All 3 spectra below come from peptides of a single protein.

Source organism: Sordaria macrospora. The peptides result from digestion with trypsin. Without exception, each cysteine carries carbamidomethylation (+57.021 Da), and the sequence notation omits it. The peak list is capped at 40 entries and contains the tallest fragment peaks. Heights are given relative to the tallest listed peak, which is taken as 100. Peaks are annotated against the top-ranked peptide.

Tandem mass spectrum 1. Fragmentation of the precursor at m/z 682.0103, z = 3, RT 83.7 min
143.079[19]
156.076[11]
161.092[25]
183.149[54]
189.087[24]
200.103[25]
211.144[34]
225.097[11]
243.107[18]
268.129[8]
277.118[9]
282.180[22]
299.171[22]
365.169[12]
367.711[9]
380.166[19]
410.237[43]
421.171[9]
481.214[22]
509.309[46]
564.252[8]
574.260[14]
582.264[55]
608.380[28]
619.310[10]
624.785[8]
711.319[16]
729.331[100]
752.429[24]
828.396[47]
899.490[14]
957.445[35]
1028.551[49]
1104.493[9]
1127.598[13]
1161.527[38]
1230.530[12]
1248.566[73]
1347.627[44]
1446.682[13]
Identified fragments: 156.076 -> y1; 243.107 -> y2; 380.166 -> y3; 481.214 -> y4; 582.264 -> y5; 729.331 -> y6; 365.169 -> y6^2; 828.396 -> y7; 957.445 -> y8; 1161.527 -> y10; 1248.566 -> y11; 624.785 -> y11^2; 1347.627 -> y12; 1446.682 -> y13; 189.087 -> b2; 225.097 -> y2-18; 564.252 -> y5-18; 711.319 -> y6-18; 268.129 -> b3-18; 161.092 -> a2; 183.149 -> internal PL-28; 200.103 -> internal AQ; 211.144 -> internal PL; 277.118 -> internal FE; 282.180 -> internal PLA; 299.171 -> internal AQV; 410.237 -> internal PLAQ; 421.171 -> internal SGFE; 509.309 -> internal PLAQV; 608.380 -> internal PLAQVV
Proposed peptides:
1. STPLAQVVSGFEVFTTHSH (confidence 0.99)

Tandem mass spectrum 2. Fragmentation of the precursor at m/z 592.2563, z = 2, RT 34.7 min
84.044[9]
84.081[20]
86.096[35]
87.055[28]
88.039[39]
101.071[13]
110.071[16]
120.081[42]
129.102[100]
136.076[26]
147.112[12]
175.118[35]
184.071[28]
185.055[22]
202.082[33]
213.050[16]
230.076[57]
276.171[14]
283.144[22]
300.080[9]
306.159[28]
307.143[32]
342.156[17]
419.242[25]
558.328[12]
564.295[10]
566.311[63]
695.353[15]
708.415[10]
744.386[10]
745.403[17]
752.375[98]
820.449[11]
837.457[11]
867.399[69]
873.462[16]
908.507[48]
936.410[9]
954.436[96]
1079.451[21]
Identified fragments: 175.118 -> y1; 306.159 -> y2; 419.242 -> y3; 566.311 -> y4; 695.353 -> y5; 752.375 -> y6; 867.399 -> y7; 954.436 -> y8; 230.076 -> b2; 213.050 -> b2-17; 300.080 -> b3-17; 87.055 -> a1; 202.082 -> a2; 84.044 -> imm. E-18; 86.096 -> imm. L/I; 88.039 -> imm. D; 120.081 -> imm. F
Proposed peptides:
1. NDSN(+0.98)GEFIMR (confidence 0.99)

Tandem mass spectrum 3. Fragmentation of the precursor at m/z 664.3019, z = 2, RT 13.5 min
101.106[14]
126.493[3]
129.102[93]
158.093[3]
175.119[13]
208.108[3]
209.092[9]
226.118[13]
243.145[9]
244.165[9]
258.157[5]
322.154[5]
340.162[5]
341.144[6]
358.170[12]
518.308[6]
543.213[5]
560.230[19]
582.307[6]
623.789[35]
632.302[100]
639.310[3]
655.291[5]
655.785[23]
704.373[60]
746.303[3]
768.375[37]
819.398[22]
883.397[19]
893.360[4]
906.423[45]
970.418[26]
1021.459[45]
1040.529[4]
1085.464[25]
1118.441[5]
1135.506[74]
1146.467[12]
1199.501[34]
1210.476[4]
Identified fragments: 175.119 -> y1; 322.154 -> y2; 582.307 -> y4; 768.375 -> y6; 883.397 -> y7; 970.418 -> y8; 1085.464 -> y9; 1199.501 -> y10; 243.145 -> b2; 358.170 -> b3; 560.230 -> b5; 746.303 -> b7; 893.360 -> b8; 158.093 -> y1-17; 258.157 -> y2-64; 518.308 -> y4-64; 704.373 -> y6-64; 819.398 -> y7-64; 1021.459 -> y9-64; 1135.506 -> y10-64; 226.118 -> b2-17; 340.162 -> b3-18; 341.144 -> b3-17; 543.213 -> b5-17; 101.106 -> a1; 632.302 -> parent-64^2; 655.291 -> parent-18^2; 655.785 -> parent-17^2
Proposed peptides:
1. KNDSN(+0.98)GEFIM(+15.99)R (confidence 0.99)

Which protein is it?
Ribosome maturation protein SDO1/SBDS N-terminal domain-containing protein (SMACR_04847, A5AC82).

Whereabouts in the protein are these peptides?
STPLAQVVSGFEVFTTHSH (37-55), KNDSNGEFIMR (103-113), NDSNGEFIMR (104-113).

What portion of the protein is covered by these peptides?
Together they cover 30 out of 120 residues (25%).